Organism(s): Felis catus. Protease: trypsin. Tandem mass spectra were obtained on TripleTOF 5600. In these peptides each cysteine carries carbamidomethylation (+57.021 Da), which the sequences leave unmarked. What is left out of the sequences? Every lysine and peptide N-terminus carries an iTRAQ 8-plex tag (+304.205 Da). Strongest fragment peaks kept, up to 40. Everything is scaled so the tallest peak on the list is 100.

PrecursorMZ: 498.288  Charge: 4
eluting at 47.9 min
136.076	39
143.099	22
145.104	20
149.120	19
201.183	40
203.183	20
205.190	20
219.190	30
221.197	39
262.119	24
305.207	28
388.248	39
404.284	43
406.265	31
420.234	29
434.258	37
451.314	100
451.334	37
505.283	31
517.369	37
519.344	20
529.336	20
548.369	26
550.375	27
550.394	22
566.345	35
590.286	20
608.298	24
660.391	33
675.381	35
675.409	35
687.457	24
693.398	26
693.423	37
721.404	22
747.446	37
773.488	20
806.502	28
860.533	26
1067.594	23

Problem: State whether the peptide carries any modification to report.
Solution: No modification to report.

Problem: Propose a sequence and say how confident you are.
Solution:
1) TLSSIFNIEMVK [99%]

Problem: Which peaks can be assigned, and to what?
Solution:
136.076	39 none
143.099	22 none
145.104	20 none
149.120	19 none
201.183	40 none
203.183	20 none
205.190	20 none
219.190	30 none
221.197	39 none
262.119	24 none
305.207	28 none
388.248	39 none
404.284	43 none
406.265	31 b1
420.234	29 none
434.258	37 none
451.314	100 y1
451.334	37 none
505.283	31 none
517.369	37 none
519.344	20 b2
529.336	20 none
548.369	26 none
550.375	27 none
550.394	22 y2
566.345	35 none
590.286	20 none
608.298	24 none
660.391	33 none
675.381	35 none
675.409	35 b4-H2O
687.457	24 none
693.398	26 b4
693.423	37 none
721.404	22 none
747.446	37 none
773.488	20 none
806.502	28 b5
860.533	26 none
1067.594	23 b7

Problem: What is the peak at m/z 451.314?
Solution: At m/z 451.314 the ion is y1, which denotes the last residue (K), charge 1+.

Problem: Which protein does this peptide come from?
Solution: ATP synthase mitochondrial F1 complex assembly factor 1 (ATPAF1, A0ABI8AAA8), residues 162 to 173.